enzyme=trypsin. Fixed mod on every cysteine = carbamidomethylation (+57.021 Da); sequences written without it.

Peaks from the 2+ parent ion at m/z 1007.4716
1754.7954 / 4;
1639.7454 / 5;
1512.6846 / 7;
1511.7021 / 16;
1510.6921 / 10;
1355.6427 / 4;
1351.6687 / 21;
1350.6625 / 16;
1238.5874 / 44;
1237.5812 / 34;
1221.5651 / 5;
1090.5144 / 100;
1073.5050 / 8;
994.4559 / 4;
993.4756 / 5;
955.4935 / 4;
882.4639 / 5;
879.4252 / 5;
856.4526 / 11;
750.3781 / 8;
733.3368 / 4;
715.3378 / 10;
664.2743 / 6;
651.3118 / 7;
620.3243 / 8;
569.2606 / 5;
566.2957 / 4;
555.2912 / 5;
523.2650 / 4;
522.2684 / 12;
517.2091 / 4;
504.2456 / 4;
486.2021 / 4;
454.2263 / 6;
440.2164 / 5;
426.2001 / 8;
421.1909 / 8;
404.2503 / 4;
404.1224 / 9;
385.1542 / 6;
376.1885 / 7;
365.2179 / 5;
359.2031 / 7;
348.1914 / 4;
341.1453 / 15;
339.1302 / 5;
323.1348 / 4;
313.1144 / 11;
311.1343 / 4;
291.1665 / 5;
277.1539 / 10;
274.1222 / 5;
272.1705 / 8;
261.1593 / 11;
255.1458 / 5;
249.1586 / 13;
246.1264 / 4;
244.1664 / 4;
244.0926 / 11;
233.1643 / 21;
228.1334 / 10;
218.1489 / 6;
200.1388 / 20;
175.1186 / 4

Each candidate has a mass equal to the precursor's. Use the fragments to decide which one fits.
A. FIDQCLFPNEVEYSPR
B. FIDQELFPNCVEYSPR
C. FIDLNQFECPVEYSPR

FIDQCLFPNEVEYSPR, option A. In terms of matched b and y ions, the counts are 16 for A, 10 for B and 8 for C.

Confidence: 99%
Explained peaks: y1 175.1186, a2 233.1643, internal-DQ 244.0926, internal-CL-CO 246.1264, y2-NH3 255.1458, b2 261.1593, y2 272.1705, internal-CL 274.1222, internal-PNE-H2O 323.1348, internal-PNE 341.1453, a3 348.1914, y3 359.2031, b3 376.1885, internal-DQC 404.1224, internal-CLF 421.1909, internal-PNEV 440.2164, b4 504.2456, internal-IDQC 517.2091, y4 522.2684, y5 651.3118, b5 664.2743, y6 750.3781, y7 879.4252, y8 993.4756, y9-NH3 1073.5050, y9 1090.5144, y10 1237.5812, y10 isotope 1238.5874, y11 1350.6625, y11 isotope 1351.6687, y12 1510.6921, y12 isotope 1511.7021